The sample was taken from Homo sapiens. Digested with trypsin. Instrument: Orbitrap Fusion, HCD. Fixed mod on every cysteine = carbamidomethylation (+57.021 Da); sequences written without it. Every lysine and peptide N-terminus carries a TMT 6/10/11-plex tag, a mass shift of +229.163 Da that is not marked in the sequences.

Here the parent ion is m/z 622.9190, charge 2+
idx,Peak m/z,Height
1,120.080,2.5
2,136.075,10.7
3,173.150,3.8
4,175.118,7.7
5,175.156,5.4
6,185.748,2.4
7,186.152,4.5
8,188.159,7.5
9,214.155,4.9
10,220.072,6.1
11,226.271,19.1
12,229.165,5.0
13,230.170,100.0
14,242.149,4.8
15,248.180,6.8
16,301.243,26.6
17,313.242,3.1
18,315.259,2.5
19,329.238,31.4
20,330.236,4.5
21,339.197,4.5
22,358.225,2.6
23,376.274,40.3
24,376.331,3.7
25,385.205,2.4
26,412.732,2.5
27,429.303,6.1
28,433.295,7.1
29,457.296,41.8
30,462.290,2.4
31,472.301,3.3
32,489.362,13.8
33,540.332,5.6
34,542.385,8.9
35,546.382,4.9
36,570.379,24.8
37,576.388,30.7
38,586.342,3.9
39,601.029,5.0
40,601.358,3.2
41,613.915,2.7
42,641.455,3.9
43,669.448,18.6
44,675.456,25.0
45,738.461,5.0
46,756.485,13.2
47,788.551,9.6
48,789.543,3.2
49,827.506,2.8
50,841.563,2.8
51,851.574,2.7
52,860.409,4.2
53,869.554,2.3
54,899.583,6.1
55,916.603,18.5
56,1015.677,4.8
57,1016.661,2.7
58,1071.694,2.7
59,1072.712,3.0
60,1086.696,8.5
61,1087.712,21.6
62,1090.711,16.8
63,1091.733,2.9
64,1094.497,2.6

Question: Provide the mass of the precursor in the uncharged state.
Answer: In daltons, 1243.823, from (m/z − 1.00728) × 2.

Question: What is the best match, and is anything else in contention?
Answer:
- VQIVSIK | 0.99

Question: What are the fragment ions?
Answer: 230.170 tag ion, 457.296 b2, 376.274 y1, 329.238 b1, 576.388 y3, 301.243 a1, 675.456 y4, 570.379 b3, 669.448 b4, 916.603 y6, 489.362 y2, 756.485 b5, 788.551 y5, 542.385 a3, 429.303 a2, 899.583 y6-17, 738.461 b5-18, 214.155 int QI-28, 242.149 int QI, 641.455 a4, 841.563 a6, 613.915 precursor-18^2, 869.554 b6

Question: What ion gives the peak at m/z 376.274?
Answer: The signal at m/z 376.274 is annotated y1: the last residue (K), charge 1+.

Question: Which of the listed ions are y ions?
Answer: y1, y2, y3, y4, y5 and y6.

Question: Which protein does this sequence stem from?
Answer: Guanine nucleotide-binding protein subunit alpha-13 (GNA13, Q14344), residues 300 to 306.